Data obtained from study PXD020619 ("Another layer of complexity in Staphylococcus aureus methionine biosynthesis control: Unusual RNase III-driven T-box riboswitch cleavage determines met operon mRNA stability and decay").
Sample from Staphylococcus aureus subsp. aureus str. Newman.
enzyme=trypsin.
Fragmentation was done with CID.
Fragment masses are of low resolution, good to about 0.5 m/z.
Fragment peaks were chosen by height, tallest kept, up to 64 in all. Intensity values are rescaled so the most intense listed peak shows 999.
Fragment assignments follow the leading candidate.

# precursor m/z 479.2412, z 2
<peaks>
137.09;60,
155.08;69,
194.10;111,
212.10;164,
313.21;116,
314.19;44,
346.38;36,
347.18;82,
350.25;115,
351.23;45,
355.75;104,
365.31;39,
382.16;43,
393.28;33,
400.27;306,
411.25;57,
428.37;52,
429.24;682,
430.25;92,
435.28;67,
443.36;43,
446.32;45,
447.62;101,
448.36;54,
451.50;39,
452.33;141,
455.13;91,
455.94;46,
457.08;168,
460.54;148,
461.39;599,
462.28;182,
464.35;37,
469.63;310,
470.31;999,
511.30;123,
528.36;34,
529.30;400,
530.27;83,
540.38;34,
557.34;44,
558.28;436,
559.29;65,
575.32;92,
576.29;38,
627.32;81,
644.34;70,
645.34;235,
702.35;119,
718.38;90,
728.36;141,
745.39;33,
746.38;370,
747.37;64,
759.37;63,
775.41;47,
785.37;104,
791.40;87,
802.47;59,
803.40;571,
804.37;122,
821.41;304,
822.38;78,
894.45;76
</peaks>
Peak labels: y1 155.08 | y2 212.10 | y3 313.21 | y4 400.27 | y5 529.30 | y6 644.34 | y7 791.40 | b3 429.24 | b4 558.28 | b5 645.34 | b6 746.38 | b7 803.40 | y1-H2O 137.09 | y2-H2O 194.10 | y4-H2O 382.16 | y5-H2O 511.30 | b3-H2O 411.25 | b4-H2O 540.38 | b6-H2O 728.36 | b7-H2O 785.37 | a6 718.38 | a7 775.41 | b5-H2O or y6-NH3 627.32 | prec-H2O^2+ 470.31 | b3 iso1 430.25 | y5 iso1 530.27 | b4 iso1 559.29 | b6 iso1 747.37 | b7 iso1 804.37
Candidate: R[+10.0083]FDESTGK[+8.0142] (near certain)
Formula: C27[13C]12H62N6[15N]6O15 | Error: -0.4 ppm | Matched intensity: 62% | Organism: Staphylococcus aureus